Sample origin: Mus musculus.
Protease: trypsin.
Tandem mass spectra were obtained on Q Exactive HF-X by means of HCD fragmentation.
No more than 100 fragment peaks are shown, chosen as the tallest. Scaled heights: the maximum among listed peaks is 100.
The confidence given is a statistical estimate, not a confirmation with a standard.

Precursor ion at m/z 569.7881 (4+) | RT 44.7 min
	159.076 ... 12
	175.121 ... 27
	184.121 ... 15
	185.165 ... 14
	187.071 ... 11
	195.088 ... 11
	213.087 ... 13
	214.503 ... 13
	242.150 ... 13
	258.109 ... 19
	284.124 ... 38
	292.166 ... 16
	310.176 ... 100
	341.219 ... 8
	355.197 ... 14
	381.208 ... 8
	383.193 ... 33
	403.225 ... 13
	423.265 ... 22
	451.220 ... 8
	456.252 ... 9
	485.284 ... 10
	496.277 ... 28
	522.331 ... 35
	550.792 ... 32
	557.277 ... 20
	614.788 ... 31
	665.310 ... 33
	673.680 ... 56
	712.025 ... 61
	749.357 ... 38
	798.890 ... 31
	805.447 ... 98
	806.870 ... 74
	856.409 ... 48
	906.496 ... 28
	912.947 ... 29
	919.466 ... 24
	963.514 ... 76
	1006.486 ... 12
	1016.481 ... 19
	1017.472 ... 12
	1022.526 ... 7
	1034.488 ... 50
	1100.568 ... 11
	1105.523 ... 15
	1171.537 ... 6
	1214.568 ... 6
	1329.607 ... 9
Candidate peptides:
  AADGPSYRGSITHGTPADVLYK (90%)
Calculated mass: 2275.1233 Da | Precursor error: -0.0 ppm | Explained intensity: 53% | Bond coverage: 9 of 21 | Protein match: Nuclear receptor corepressor 2 (Ncor2, Q9WU42) | Location: 1188-1209 | Measured neutral mass: 2275.123 Da | Order not shown by the fragments: G4-T12, P16-D18, Y21-K22
Peaks accounted for: 159.08 internal GT, 187.07 internal AD, 195.09 internal HG, 258.11 b3, 284.12 internal PAD, 292.17 y2-H2O, 310.18 y2, 383.19 internal PADV, 403.23 y7²⁺, 423.27 y3, 496.28 internal PADVL, 522.33 y4, 550.79 y10²⁺, 673.68 y19³⁺, 712.03 y20³⁺, 805.45 y7, 906.50 y8, 963.51 y9, 1100.57 y10